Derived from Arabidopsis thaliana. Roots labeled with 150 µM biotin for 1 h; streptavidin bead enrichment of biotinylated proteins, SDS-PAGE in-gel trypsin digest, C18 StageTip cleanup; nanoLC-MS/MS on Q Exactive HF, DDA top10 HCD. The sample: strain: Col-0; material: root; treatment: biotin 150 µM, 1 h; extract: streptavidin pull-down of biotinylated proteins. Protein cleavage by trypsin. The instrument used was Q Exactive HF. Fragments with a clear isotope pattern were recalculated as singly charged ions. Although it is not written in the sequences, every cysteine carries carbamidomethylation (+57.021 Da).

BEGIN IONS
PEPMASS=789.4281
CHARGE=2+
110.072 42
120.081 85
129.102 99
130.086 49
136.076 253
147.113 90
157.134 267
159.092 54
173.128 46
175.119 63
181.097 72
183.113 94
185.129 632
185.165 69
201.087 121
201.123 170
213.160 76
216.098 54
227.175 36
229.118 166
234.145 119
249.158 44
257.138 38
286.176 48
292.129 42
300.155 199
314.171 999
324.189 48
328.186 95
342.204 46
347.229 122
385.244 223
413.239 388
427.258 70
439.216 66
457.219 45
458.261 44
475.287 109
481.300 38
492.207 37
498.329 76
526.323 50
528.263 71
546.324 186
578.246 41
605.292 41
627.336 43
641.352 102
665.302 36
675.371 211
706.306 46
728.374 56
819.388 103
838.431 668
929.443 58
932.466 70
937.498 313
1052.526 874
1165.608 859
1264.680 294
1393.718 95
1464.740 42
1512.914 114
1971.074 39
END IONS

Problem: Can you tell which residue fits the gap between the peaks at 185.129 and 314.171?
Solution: Measured gap 129.042 versus residue mass 129.043: a match to glutamate (E).

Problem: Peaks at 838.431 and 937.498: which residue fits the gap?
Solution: The separation is 99.067, consistent with valine (V) at residue mass 99.068.

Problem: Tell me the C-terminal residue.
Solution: Lysine, K.

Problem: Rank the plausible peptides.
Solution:
  LAEVLDVYEAQLSK: 99%

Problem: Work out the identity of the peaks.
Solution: y1-H2O at 129.10, y1-NH3 at 130.09, Y immonium at 136.08, y1 at 147.11, a2 at 157.13, int(LS-CO) at 173.13, int(LS-H2O) at 183.11, b2 at 185.13, int(VL-CO) at 185.17, int(AE) at 201.09, int(LS) at 201.12, int(VL) at 213.16, int(EV) at 229.12, y2 at 234.15, a3 at 286.18, int(AEV) at 300.16, b3 at 314.17, int(EVL-H2O) at 324.19, int(VLD) at 328.19, int(EVL) at 342.20, y3 at 347.23, a4 at 385.24, b4 at 413.24, int(VLDV) at 427.26, y4-NH3 at 458.26, y4 at 475.29, int(YEAQ) at 492.21, a5 at 498.33, b5 at 526.32, y5 at 546.32, b6 at 641.35, y6 at 675.37, y7 at 838.43, y8 at 937.50, y9 at 1052.53, y10 at 1165.61, y11 at 1264.68, y12 at 1393.72

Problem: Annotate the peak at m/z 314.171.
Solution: The ion observed at m/z 314.171 is b3. It represents the first 3 residues (LAE), charge 1+.

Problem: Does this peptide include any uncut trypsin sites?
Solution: No.

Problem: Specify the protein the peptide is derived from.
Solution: Glutathione S-transferase F10 (GSTF10, P42761), residues 139 to 152; it is shared, with other genes numbering 1.